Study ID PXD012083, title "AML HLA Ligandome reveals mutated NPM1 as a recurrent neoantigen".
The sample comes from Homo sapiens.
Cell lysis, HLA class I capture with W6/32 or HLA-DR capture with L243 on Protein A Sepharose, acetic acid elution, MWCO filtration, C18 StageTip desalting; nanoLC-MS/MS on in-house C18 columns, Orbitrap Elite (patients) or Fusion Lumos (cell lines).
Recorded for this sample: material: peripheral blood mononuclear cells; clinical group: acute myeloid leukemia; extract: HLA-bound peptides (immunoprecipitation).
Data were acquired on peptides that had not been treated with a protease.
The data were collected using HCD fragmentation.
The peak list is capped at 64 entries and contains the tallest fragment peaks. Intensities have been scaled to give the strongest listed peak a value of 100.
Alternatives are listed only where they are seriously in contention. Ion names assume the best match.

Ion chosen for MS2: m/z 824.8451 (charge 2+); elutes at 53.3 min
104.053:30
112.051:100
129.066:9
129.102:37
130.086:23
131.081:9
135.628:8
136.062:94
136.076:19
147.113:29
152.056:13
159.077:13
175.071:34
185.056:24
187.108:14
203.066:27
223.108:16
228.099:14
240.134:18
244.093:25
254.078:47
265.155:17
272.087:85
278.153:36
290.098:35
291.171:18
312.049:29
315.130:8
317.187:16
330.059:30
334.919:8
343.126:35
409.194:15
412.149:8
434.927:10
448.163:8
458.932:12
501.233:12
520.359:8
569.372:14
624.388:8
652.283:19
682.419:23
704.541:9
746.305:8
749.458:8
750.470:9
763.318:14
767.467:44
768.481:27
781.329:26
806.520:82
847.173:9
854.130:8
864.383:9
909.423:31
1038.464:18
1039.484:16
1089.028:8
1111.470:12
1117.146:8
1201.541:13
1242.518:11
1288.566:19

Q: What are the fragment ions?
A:
272.09 → b(3)-H2O+
129.10 → y(1)-H2O+
278.15 → y(2)+
290.10 → b(3)+
343.13 → b(4)-H2O+
175.07 → a(2)+
909.42 → y(7)+
104.05 → Imm-M
147.11 → y(1)+
203.07 → b(2)+
781.33 → y(6)+
185.06 → b(2)-H2O+
130.09 → y(1)-NH3+
136.08 → Imm-Y
1288.57 → y(10)+
652.28 → y(5)+
1038.46 → y(8)+
409.19 → y(3)+
763.32 → y(6)-H2O+
1201.54 → y(9)+
501.23 → internal EKEN
1111.47 → b(10)+
448.16 → b(5)+

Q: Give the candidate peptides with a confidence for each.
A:
  DSSASYEKENEMMK (0.99)

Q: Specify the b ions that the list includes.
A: b2, b3, b5 and b10.

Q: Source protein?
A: DNA-binding protein Ikaros (IKZF1, Q13422), residues 294 to 307.

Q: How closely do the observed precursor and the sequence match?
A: With a calculated m/z of 824.8451, the error comes to 0.0 ppm.

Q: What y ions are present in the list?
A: y1, y2, y3, y5, y6, y7, y8, y9 and y10.